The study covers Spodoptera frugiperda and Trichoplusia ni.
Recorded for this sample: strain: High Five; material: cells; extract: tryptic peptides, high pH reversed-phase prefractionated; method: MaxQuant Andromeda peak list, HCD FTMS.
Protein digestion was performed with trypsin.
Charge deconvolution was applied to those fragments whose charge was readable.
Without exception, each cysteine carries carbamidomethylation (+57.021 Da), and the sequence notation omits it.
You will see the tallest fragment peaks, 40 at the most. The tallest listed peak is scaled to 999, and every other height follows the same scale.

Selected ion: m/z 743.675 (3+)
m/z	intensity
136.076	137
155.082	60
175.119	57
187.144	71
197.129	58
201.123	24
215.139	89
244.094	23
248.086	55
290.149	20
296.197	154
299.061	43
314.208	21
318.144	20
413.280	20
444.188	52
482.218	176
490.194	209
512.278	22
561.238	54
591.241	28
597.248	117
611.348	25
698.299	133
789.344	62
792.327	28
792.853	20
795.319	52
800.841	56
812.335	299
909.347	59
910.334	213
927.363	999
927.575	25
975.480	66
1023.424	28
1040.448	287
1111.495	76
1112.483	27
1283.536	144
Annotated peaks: 175.119 (y1), 482.218 (y3), 597.248 (y4), 698.299 (y5), 812.335 (y6), 927.363 (y7), 1040.448 (y8), 1111.495 (y9), 1283.536 (y11), 800.841 (y14++), 215.139 (b2), 314.208 (b3), 413.280 (b4), 795.319 (y6-NH3), 909.347 (y7-H2O), 910.334 (y7-NH3), 1023.424 (y8-NH3), 792.327 (y14-NH3++), 197.129 (b2-H2O), 296.197 (b3-H2O), 611.348 (b6-H2O), 187.144 (a2), 155.082 (internal-PG), 201.123 (internal-TV), 244.094 (internal-GDA), 318.144 (internal-PGY), 490.194 (internal-PGYGD), 136.076 (imm. Y)
Peptide candidates:
1. LTVVDTPGYGDAIDNTDCFR: very high, 99%
Mods: only the fixed ones | Calculated monoisotopic mass: 2228.0056 Da | Bonds covered: 13 of 19 | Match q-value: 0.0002